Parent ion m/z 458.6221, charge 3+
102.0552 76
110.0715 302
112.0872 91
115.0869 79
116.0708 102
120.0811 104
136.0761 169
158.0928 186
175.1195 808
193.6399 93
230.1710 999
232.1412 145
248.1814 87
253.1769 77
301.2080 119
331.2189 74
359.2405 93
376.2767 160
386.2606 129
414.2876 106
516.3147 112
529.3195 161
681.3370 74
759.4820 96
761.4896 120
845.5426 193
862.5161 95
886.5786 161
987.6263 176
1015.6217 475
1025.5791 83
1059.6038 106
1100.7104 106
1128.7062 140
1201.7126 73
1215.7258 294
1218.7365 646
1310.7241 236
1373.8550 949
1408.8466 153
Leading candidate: (+229.16)-ALDK(+229.16)ELAR (prob. 99%)
Chemical formula: C55[13C]8H110N14[15N]2O17
Calculated monoisotopic mass: 1372.8444 Da
Intensity explained: 57%
Cleavages seen: 7 of 7
Order taken from the database: none
Peak labels:
- Imm-E, 102.06
- Imm-R-NH3, 112.09
- y1-NH3, 158.09
- y1, 175.12
- whole tag, 230.17
- b1, 301.21
- y3, 359.24
- b2, 414.29
- b3, 529.32
- y5, 845.54
- b4, 886.58
- a5, 987.63
- b5, 1015.62
- a6, 1100.71
- b6, 1128.71
- prec, 1373.86

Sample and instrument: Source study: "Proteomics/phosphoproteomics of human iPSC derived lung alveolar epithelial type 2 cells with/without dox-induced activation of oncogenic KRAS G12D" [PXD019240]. The sample under study is from Homo sapiens. Sample details: strain: iPSC line with NKX2-1 GFP and SFTPC tdTomato reporters; material: iPSC-derived alveolar epithelial type 2 cells; genotype: doxycycline-inducible KRAS G12D in AAVS1; extract: whole proteome; tmt mix: doxycycline vs vehicle. Proteolysis: trypsin. Spectra from Q Exactive HF-X. Peaks come from MaxQuant's processed lists, in which most multiply charged fragments are given as 1+.